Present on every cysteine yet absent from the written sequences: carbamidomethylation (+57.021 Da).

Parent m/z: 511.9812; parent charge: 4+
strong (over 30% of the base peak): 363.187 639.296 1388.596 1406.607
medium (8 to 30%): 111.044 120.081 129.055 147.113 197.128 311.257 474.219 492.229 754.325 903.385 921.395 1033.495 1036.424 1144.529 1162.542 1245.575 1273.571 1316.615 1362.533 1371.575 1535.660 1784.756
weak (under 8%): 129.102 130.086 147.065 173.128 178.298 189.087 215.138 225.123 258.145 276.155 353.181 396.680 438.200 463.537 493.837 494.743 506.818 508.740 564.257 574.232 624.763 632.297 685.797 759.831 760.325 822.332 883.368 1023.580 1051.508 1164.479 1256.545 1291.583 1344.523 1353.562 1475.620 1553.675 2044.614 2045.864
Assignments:
* 1388.596 = b12-H2O
* 1406.607 = b12
* 363.187 = y3
* 639.296 = y5
* 1144.529 = b10-H2O
* 120.081 = immonium F
* 492.229 = y4
* 1273.571 = b11-H2O
* 474.219 = y4-H2O
* 1784.756 = y15-H2O
* 754.325 = y6
* 1535.660 = b13-H2O
* 1162.542 = b10
* 921.395 = b8
* 147.113 = y1
* 903.385 = b8-H2O
* 1362.533 = y11
* 1475.620 = y12
* 353.181 = b3-H2O
* 883.368 = y7
* 1291.583 = b11
* 1553.675 = b13
* 1344.523 = y11-H2O
* 130.086 = y1-NH3
* 215.138 = a2
* 225.123 = b2-H2O
* 258.145 = y2-H2O
* 129.102 = y1-H2O
* 276.155 = y2
First choice: ELQAQIAELQEDFESEK with a calcium ion in place of two protons (+37.947 Da) (unlocalised)
Assignment confidence: 0.90
Also possible: none found
Measured neutral mass: 2043.896 Da

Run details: Sample source (organism): Homo sapiens. Protein cleavage by trypsin. The experiment used Orbitrap Fusion Lumos as its mass spectrometer. Fragment peaks have been charge-reduced to 1+ wherever their charge could be determined.